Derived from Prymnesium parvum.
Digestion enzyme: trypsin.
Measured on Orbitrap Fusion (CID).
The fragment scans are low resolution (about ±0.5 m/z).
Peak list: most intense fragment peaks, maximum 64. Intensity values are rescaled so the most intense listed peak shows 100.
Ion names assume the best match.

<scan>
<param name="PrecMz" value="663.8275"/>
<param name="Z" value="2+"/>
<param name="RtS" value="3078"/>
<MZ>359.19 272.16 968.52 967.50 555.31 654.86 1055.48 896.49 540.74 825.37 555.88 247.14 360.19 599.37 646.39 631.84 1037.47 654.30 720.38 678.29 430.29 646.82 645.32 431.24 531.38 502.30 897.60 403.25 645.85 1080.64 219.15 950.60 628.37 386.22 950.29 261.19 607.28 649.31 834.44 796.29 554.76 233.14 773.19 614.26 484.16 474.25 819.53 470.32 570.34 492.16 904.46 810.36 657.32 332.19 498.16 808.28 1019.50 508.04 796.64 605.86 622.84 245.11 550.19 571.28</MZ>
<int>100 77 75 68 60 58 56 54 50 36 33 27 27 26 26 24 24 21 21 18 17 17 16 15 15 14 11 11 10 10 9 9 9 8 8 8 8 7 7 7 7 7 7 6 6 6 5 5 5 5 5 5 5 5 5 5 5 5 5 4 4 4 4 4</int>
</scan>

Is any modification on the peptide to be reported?
Yes, it is modified: oxidation on M6 and oxidation on M7.

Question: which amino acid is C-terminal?
Arginine (R)

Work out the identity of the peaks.
272.16  y2 +PR
359.19  y3 +S
430.29  y4 +A
531.38  y5 +T
678.29  y6 +M[Oxidation]
825.37  y7 +M[Oxidation]
896.49  y8 +A
967.50  y9 +A
1080.64  y10 +L
540.74  y10^2
614.26  y11^2 +F
247.14  b2 +VF
360.19  b3 +L
431.24  b4 +A
502.30  b5 +A
649.31  b6 +M[Oxidation]
796.29  b7 +M[Oxidation]
968.52  b9 +TA
1055.48  b10 +S
808.28  y7-NH3
1037.47  b10-H2O
219.15  a2
332.19  a3
403.25  a4
474.25  a5
654.86  precursor-H2O^2
897.60  y8 M+1

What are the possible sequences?
VFLAAM[Oxidation]M[Oxidation]TASPR
Certainty: 99%